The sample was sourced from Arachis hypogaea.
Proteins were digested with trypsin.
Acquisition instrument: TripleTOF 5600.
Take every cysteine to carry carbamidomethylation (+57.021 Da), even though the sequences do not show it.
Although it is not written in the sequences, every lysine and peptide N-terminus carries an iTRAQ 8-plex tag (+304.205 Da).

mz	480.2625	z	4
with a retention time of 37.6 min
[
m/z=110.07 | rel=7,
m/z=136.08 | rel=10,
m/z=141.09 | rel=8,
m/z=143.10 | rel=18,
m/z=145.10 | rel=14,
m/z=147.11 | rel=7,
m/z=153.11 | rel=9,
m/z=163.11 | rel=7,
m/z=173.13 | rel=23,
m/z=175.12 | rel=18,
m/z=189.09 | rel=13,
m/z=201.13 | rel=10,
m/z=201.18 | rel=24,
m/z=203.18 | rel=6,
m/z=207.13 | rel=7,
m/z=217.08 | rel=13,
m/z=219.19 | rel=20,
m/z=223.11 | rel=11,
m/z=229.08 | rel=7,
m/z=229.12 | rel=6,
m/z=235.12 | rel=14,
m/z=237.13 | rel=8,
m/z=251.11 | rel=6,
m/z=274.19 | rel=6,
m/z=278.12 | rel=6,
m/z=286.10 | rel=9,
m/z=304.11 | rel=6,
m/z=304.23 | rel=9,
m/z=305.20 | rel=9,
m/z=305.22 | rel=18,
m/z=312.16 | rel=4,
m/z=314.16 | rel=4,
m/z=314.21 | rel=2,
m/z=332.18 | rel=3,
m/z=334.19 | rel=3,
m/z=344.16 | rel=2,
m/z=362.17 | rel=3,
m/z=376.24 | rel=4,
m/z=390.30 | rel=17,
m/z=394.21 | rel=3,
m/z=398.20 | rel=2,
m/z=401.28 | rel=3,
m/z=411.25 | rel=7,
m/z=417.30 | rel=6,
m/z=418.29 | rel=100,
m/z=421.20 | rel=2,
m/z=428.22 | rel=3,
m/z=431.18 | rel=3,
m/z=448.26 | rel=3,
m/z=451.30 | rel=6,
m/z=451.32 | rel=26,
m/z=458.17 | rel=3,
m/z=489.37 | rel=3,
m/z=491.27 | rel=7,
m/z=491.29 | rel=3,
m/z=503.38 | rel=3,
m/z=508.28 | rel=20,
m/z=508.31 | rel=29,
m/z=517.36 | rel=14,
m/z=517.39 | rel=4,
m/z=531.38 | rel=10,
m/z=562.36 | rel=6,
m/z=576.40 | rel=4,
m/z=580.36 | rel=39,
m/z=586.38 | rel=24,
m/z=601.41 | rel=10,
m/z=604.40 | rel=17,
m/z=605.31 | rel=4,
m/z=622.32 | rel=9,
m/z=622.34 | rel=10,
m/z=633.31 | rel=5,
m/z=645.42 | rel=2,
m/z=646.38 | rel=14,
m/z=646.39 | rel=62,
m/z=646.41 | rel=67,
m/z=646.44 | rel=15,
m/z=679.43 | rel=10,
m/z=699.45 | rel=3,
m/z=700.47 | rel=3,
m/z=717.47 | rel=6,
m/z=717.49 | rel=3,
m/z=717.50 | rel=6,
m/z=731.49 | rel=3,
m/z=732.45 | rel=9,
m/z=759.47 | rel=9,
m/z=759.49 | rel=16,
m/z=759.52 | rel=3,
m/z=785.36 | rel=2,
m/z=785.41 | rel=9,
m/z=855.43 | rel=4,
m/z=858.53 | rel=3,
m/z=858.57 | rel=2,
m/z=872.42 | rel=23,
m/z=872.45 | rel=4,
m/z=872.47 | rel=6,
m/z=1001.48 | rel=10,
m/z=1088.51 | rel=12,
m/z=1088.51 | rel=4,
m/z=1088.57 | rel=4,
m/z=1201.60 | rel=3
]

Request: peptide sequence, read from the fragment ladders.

With m/z 480.2625 and charge 4+, the precursor has a neutral mass of 1917.021 Da.

y series, C-terminal end first, starting from the mass of water plus a proton (19.018):
y1 175.12: +156.10 = R
y2 274.19: +99.07 = V
y3 411.25: +137.06 = H
y4 508.31: +97.06 = P
y5 622.34: +114.03 = N
y6 785.41: +163.07 = Y
y7 872.45: +87.04 = S
y8 1001.48: +129.03 = E
y9 1088.51: +87.03 = S
y10 1201.60: +113.09 = L/I
End of the y ladder to MH+: 716.43 = unidentified residues

b series, N-terminal end first, starting from the mass of a proton (1.007):
b1 418.29: +417.28 = L/I with the terminal +304.21
b2 517.36: +99.07 = V
b3 604.40: +87.04 = S
b4 717.49: +113.09 = L/I

We match the spectrum to IVSLLSESYNPHVR, calculated mass 1917.063 Da. Telling L from I takes more than these masses.

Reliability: near certain
Labelled peaks: 175.12 is y1, 274.19 is y2, 411.25 is y3, 508.31 is y4, 622.34 is y5, 785.41 is y6, 872.45 is y7, 1001.48 is y8, 1088.51 is y9, 1201.60 is y10, 418.29 is b1, 517.36 is b2, 604.40 is b3, 717.49 is b4, 872.47 is b13^2, 394.21 is y3-17, 491.27 is y4-17, 605.31 is y5-17, 855.43 is y7-17, 586.38 is b3-18, 390.30 is a1, 489.37 is a2, 576.40 is a3, 314.21 is internal SLL, 110.07 is imm. H, 136.08 is imm. Y, 305.22 is intact tag